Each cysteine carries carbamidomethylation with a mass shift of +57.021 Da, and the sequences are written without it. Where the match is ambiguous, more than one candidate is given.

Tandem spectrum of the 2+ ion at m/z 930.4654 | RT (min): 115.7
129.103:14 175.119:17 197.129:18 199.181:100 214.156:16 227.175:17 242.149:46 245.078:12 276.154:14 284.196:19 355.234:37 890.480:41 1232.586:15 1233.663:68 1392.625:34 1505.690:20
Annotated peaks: y2+ +EK 276.154, y10+ 1232.586, y11+ +C 1392.625, y12+ +L 1505.690, b2+ +IL 227.175, b3+ +Q 355.234, y1-H2O+ 129.103, a2+ 199.181, int(LQ-CO) 214.156, int(LQ) 242.149, int(DE) 245.078
Best match: ILQLCDWAQDLLDEK
Chance of being right: 0.65
Lower-ranked matches: IIQLCDWAQDLLDEK (0.25)
Observed mass: 1858.916 Da

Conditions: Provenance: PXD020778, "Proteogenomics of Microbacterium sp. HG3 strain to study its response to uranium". The sample comes from Microbacterium sp. Sample conditions: strain: HG3. Cleaved with trypsin. The peptides were measured on Q Exactive HF.